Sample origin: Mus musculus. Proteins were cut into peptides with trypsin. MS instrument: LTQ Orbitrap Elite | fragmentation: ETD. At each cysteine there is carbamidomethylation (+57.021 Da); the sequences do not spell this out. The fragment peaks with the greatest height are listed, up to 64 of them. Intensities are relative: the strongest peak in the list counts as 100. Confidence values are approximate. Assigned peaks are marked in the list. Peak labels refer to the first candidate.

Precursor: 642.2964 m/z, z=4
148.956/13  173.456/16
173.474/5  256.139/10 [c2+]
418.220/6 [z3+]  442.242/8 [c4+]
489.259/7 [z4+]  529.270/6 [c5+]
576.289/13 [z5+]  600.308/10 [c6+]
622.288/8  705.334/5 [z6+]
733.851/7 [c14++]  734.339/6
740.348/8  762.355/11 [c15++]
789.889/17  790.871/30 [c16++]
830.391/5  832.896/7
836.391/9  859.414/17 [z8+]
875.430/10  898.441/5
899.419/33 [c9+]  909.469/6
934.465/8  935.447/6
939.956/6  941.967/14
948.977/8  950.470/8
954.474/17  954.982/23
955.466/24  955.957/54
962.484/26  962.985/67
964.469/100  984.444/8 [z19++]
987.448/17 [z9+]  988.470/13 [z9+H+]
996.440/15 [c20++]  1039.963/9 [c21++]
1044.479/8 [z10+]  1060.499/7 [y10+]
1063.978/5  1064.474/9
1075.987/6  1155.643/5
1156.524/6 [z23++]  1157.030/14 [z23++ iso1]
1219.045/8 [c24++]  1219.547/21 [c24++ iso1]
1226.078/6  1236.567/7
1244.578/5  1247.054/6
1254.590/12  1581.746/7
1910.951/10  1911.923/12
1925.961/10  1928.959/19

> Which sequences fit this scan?
THSVSADPSCRPGPGGQGPESATWK - very high